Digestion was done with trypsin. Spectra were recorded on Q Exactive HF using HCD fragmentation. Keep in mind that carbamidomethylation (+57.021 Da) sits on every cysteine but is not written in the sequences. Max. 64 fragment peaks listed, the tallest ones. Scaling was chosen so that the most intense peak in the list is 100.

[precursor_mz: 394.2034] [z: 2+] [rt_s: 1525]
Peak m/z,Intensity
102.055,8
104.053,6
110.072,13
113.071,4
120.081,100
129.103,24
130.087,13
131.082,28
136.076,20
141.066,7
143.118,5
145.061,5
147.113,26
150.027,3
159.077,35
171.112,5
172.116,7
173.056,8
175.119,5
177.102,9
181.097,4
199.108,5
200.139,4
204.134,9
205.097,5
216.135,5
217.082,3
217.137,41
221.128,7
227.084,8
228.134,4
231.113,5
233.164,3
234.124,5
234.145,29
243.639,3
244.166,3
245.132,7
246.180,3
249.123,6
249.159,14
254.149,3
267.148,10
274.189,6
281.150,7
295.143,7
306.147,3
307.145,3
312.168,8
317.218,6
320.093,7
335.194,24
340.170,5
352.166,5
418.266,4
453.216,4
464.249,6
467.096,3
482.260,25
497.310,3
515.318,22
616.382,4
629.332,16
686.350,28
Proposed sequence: TGFFTSK, 99%
Modified residues: none; Molecular formula: C37H54N8O11; Calculated mass: 786.3912 Da; Mass error: +1.3 ppm; Specificity: one end was not made by the enzyme
Peaks accounted for: 147.11 -> y1, 234.15 -> y2, 335.19 -> y3, 482.26 -> y4, 629.33 -> y5, 686.35 -> y6, 159.08 -> b2, 306.15 -> b3, 453.22 -> b4, 129.10 -> y1-H2O, 130.09 -> y1-NH3, 216.14 -> y2-H2O, 464.25 -> y4-H2O, 141.07 -> b2-H2O, 131.08 -> a2, 177.10 -> internal GF-CO, 205.10 -> internal GF, 221.13 -> internal FT-CO, 231.11 -> internal FT-H2O, 249.12 -> internal FT, 267.15 -> internal FF-CO, 295.14 -> internal FF, 352.17 -> internal GFF, 120.08 -> imm(F)